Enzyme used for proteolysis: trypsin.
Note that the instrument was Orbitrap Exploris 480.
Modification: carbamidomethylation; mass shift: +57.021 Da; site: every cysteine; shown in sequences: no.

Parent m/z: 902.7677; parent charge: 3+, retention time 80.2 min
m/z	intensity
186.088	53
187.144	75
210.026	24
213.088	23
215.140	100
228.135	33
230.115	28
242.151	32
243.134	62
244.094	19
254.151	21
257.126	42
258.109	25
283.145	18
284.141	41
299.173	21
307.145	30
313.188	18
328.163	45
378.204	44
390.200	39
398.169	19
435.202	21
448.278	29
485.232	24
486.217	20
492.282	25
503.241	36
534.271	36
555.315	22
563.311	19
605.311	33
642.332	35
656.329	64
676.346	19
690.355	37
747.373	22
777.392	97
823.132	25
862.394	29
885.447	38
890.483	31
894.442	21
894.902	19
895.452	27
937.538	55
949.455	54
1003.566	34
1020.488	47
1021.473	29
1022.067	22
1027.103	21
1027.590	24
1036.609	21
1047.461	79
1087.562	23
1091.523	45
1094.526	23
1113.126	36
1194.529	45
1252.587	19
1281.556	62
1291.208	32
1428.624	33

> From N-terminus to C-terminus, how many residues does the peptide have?
28 amino acid residues.

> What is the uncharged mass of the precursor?
2705.281 Da, calculated as (m/z − 1.00728) × 3.

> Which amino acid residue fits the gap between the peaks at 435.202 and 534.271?
The peaks are 99.069 apart, matching valine (V) with residue mass 99.068.

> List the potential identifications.
#1 NAAAAGSLDATGLTQCLAASDAAAVQCK | 99%

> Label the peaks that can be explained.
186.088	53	b2
187.144	75	unknown
210.026	24	unknown
213.088	23	unknown
215.140	100	unknown
228.135	33	unknown
230.115	28	int. ATG
242.151	32	int. AAV
243.134	62	unknown
244.094	19	unknown
254.151	21	unknown
257.126	42	b3
258.109	25	int. DAA
283.145	18	unknown
284.141	41	unknown
299.173	21	int. AVQ
307.145	30	y2
313.188	18	int. AAAV
328.163	45	b4
378.204	44	unknown
390.200	39	unknown
398.169	19	unknown
435.202	21	y3
448.278	29	unknown
485.232	24	unknown
486.217	20	unknown
492.282	25	unknown
503.241	36	unknown
534.271	36	y4
555.315	22	unknown
563.311	19	unknown
605.311	33	y5
642.332	35	unknown
656.329	64	b8
676.346	19	y6
690.355	37	unknown
747.373	22	y7
777.392	97	unknown
823.132	25	unknown
862.394	29	unknown
885.447	38	unknown
890.483	31	unknown
894.442	21	unknown
894.902	19	unknown
895.452	27	unknown
937.538	55	unknown
949.455	54	y9
1003.566	34	unknown
1020.488	47	y10
1021.473	29	unknown
1022.067	22	unknown
1027.103	21	unknown
1027.590	24	unknown
1036.609	21	unknown
1047.461	79	unknown
1087.562	23	unknown
1091.523	45	y11
1094.526	23	unknown
1113.126	36	unknown
1194.529	45	unknown
1252.587	19	y26-NH3++
1281.556	62	unknown
1291.208	32	unknown
1428.624	33	unknown